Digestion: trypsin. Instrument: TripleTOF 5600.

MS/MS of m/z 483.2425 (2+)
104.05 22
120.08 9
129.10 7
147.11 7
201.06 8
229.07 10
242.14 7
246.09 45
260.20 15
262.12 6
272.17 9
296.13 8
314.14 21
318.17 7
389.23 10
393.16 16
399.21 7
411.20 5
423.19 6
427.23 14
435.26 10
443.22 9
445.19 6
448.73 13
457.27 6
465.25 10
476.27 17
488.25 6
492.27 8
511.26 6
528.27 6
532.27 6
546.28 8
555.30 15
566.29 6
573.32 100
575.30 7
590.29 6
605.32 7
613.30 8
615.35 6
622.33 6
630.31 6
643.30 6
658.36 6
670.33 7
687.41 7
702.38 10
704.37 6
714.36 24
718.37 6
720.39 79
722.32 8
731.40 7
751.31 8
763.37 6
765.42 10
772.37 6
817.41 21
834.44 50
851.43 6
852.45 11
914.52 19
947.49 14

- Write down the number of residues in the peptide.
  8 residues long.

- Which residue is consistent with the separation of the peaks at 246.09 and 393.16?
  They sit 147.07 apart, and that matches phenylalanine (F) (residue mass 147.07).

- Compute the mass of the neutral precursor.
  964.470 Da. Working: subtract the proton mass 1.00728 from the m/z, then multiply by 2.

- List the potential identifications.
  MNFPSELK
Confidence: 0.99

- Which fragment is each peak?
  y1 (147.11), y2 (260.20), y3 (389.23), y4 (476.27), y5 (573.32), y6 (720.39), y7 (834.44), b2 (246.09), b3 (393.16), y1-H2O (129.10), y6-H2O (702.38), y7-NH3 (817.41), b2-NH3 (229.07), internal NF (262.12), internal PSE-H2O (296.13), internal PSE (314.14), immonium M (104.05)